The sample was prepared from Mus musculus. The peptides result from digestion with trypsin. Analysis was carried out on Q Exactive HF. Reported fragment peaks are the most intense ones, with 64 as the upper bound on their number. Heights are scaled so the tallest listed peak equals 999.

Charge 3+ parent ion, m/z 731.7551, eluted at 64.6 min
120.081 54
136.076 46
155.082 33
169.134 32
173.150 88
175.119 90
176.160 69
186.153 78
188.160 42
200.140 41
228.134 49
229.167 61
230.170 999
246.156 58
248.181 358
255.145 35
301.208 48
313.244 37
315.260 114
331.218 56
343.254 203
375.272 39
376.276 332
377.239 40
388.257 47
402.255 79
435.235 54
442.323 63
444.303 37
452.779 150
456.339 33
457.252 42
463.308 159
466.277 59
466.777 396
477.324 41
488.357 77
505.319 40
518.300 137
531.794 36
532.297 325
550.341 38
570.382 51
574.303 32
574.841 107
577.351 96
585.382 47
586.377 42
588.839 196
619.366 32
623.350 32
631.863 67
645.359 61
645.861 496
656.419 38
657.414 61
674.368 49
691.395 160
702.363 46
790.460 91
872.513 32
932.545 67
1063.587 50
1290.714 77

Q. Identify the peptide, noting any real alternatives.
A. (+229.16)-K(+229.16)SEEMLNIVNNSK(+229.16), 0.99

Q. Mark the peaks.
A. [(230.170, "whole tag"), (376.276, "y1"), (402.255, "b3²⁺"), (463.308, "y2"), (466.777, "b4²⁺"), (532.297, "b5²⁺"), (577.351, "y3"), (588.839, "b6²⁺"), (645.861, "b7²⁺"), (674.368, "y4-NH3"), (691.395, "y4"), (790.460, "y5"), (932.545, "b4"), (1063.587, "b5"), (1290.714, "b7")]

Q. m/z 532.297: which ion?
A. The annotation at m/z 532.297 is b5²⁺, which stands for the first 5 residues (KSEEM), charge 2+.

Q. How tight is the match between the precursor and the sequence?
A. m/z calculated: 731.7554. Resulting error: -0.4 ppm.

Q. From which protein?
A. Cytochrome P450 1A2 (Cyp1a2, P00186), residues 211 to 223.

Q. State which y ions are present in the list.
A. y1, y2, y3, y4 and y5.